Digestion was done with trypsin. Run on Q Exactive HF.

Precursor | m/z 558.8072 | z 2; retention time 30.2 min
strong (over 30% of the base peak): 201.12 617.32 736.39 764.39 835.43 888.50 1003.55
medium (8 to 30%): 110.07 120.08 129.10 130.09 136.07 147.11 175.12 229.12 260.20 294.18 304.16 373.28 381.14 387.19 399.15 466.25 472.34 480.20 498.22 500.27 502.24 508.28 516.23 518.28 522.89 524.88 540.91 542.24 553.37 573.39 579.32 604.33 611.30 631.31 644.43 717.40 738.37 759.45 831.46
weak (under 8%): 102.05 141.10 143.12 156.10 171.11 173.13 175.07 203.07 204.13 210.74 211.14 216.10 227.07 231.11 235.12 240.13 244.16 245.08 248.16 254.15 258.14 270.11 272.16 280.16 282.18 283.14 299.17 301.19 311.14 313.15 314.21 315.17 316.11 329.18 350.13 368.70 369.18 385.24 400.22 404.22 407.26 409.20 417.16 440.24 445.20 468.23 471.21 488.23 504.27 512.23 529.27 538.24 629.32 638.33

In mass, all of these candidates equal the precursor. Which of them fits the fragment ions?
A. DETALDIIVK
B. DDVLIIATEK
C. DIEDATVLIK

Answer: C
How many b and y ions match? 4 for A, 1 for B and 9 for C.

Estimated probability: 99%
Identified fragments: 102.05 -> imm. E | 129.10 -> y1-H2O | 130.09 -> y1-NH3 | 147.11 -> y1 | 201.12 -> a2 | 229.12 -> b2 | 260.20 -> y2 | 314.21 -> y6-NH3++ | 316.11 -> EDA internal | 373.28 -> y3 | 385.24 -> ATVL internal | 387.19 -> DATV internal | 417.16 -> EDAT internal | 472.34 -> y4 | 573.39 -> y5 | 644.43 -> y6 | 759.45 -> y7 | 888.50 -> y8